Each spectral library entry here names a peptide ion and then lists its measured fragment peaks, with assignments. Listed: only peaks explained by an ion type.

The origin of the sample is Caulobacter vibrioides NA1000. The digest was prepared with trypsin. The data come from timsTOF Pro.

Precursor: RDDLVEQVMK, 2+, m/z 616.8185
> 278.15 5 (y2);
> 377.22 2 (y3);
> 387.16 3 (b3);
> 500.25 6 (b4);
> 571.32 1 (a5);
> 599.32 8 (b5);
> 634.32 1 (y5);
> 728.36 9 (b6);
> 856.42 13 (b7);
> 955.48 11 (b8);
> 1058.53 2 (y9-H2O);
> 1086.52 4 (b9);
> 1232.63 100 (p)
Confidence: near certain, 99%

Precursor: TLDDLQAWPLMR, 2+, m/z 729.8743
> 344.15 10 (int(LDD));
> 445.19 30 (b4);
> 472.20 15 (int(DDLQ));
> 499.27 6 (y4-NH3);
> 516.30 100 (y4);
> 540.26 14 (b5-H2O);
> 558.27 9 (b5);
> 669.32 8 (b6-NH3);
> 686.33 10 (b6);
> 702.37 76 (y5);
> 757.36 18 (b7);
> 773.41 82 (y6);
> 884.44 12 (y7-NH3);
> 901.47 59 (y7);
> 1014.55 7 (y8);
> 1129.58 15 (y9);
> 1244.61 40 (y10)
Confidence: near certain, 99%